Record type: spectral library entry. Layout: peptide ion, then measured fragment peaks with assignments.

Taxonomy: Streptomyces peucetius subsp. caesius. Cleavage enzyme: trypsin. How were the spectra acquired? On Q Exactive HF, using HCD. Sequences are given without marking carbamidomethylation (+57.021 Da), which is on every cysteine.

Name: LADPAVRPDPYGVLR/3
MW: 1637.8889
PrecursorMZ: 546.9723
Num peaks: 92
115.087 5
116.071 5
120.081 13
129.102 16
136.076 15 Y immonium
141.067 2
141.102 13 internal PA-CO
143.118 5
151.219 2
155.082 2
157.134 44 a2
158.093 6 y1-NH3
159.092 3
169.098 13 internal PA
169.133 4
171.150 3
175.119 32 y1
184.264 2
185.093 3
185.129 23 b2
185.165 3
186.129 3
186.383 2
187.144 5
191.117 3
197.128 3
197.166 3
215.139 3
235.144 5
246.156 5
251.114 2
252.108 4
268.166 3 internal PAV
269.164 3
271.178 6 y2-NH3
274.188 3
284.124 3 internal ADP
288.202 6 y2
290.160 3
300.154 12 b3
301.505 11
318.678 7
329.194 5
394.179 3
407.239 5
423.197 3
424.266 7 internal PAVR
444.292 9 y4
447.255 4 y12+++
459.298 2
468.255 4 b9++
477.244 4
479.234 3
523.294 4
539.295 9
564.360 4
579.828 3
586.331 5 y10++
586.825 8
594.265 6
607.359 4 y5
615.343 3
615.848 4
619.325 5
621.849 11 y11++
636.347 57 internal PAVRPD
638.346 5
650.867 5
661.867 3 y12-NH3++
670.378 100 y12++
672.341 3
675.288 6
687.379 4 y6-NH3
688.364 3
704.410 93 y6
727.892 8 y13++
728.394 8 y13++ M+1
733.396 3
751.370 7
763.406 9 y14++
775.354 10
788.371 7
822.411 5
834.415 4
889.394 5
916.488 8 y8
953.472 3
999.589 3
1026.465 3
1052.550 4
1165.633 4
1691.333 3
ID confidence: 99%

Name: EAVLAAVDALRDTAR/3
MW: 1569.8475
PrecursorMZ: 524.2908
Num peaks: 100
110.072 12
112.087 4 R-NH3 immonium
113.071 4
115.087 5 internal AA-CO
120.081 42
127.087 6
129.102 12
130.065 5
130.087 6
132.066 11
133.043 4
136.076 18
141.103 5
143.082 5 internal AA
143.118 27 internal AV-CO
147.113 9
155.081 19
157.134 14 internal LA-CO
158.093 7 y1-NH3
159.077 7
169.097 6
171.113 9 internal AV
173.092 36 a2
175.119 47 y1
183.077 20 b2-H2O
185.129 19 internal LA
185.165 14 internal VL-CO
186.124 11
197.129 6
201.087 45 b2
212.103 14
213.161 6 internal VL
218.150 7
224.904 4
239.114 5
245.150 18
254.150 15
256.166 7 internal LAA
262.138 4
282.146 14 b3-H2O
284.198 5 internal AVL
285.087 4
286.140 5 internal AVD
300.156 13 b3
301.510 4
347.205 36 y3
357.178 4 internal AAVD
367.233 8
375.230 5
385.256 4
395.229 12 b4-H2O
401.731 58 y7++
423.135 4
423.199 7
450.730 5 y8-NH3++
451.191 4
456.255 4 internal DALR
459.244 6 y8++
462.231 6 y4
490.251 4
494.296 5
498.341 15
508.778 16 y9++
535.787 4 y10-NH3++
536.281 6
543.284 4
544.297 76 y10++
555.317 4 b6
561.297 18
571.310 4
579.815 100 y11++
593.301 6
601.305 7 y5-NH3
613.367 4
626.884 7
636.358 66 y12++
660.369 5
670.370 4
685.893 26 y13++
714.379 4
717.426 4
721.415 4 y14++
731.404 7
741.390 5
742.412 8
748.362 6
776.431 15
777.424 7
785.422 11 y7-NH3
812.429 9
830.474 4
868.383 4
877.397 7
900.457 16 y8-NH3
925.511 9
956.503 3
984.512 4
999.519 6 y9-NH3
1070.559 4 y10-NH3
1141.605 5 y11-NH3
ID confidence: 99%

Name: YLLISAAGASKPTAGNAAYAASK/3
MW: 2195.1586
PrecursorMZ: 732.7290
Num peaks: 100
155.118 4
175.120 12
185.092 4
197.165 3
198.124 9
199.181 20 internal LL-CO
200.103 4 internal AAG
201.125 5 internal IS
212.103 3 internal SAA-H2O
216.098 5 internal GAS
216.135 29 y2-H2O
224.750 7
227.176 10 internal LL
230.114 6 internal SAA
231.150 10
234.145 18 y2
235.108 5 internal AY
249.160 95 a2
249.190 4
254.149 3 internal ISA-H2O
258.161 3
259.142 4 b2-H2O
267.149 3
269.126 11
271.140 3 internal AAGA
272.162 3 internal ISA
276.171 5
277.155 100 b2
287.134 9 internal SAAG
287.170 5 y3-H2O
295.144 8
301.502 4
305.182 13 y3
313.151 3
314.146 3 internal AGNA
326.183 4
340.163 13
344.194 4 internal GASK
345.217 6
346.176 4
358.172 10
364.190 3
376.218 12 y4
385.242 4 internal LISA
390.240 34 b3
405.231 5
406.223 3
408.224 4
409.180 4
415.232 5
417.212 7
423.240 4
427.193 4
445.200 3
453.245 4
471.259 4
487.297 3
508.330 7
536.322 4
539.282 12 y5
561.284 4 y12++
566.259 4
578.288 3
583.277 4
607.361 4
610.320 10 y6
625.332 4 y13++
633.366 8
669.350 6
681.358 4 y7
712.409 19
723.404 3
768.398 5 y17++
768.890 6
799.442 8
803.906 7 y18++
838.429 5 y19-H2O++
845.513 4
847.433 15 y19++
852.418 11 y9
856.461 33
903.968 10 y20++
923.466 5 y10
927.502 36
960.513 6 y21++
961.012 9 y21++ M+1
961.500 4
974.558 5
1024.491 3
1040.589 17
1089.577 8
1103.550 5 y12-H2O
1104.538 3 y12-NH3
1121.559 70 y12
1187.658 23
1236.648 4
1249.656 6 y13
1334.724 7
1335.719 8
1336.692 11 y14
ID confidence: 99%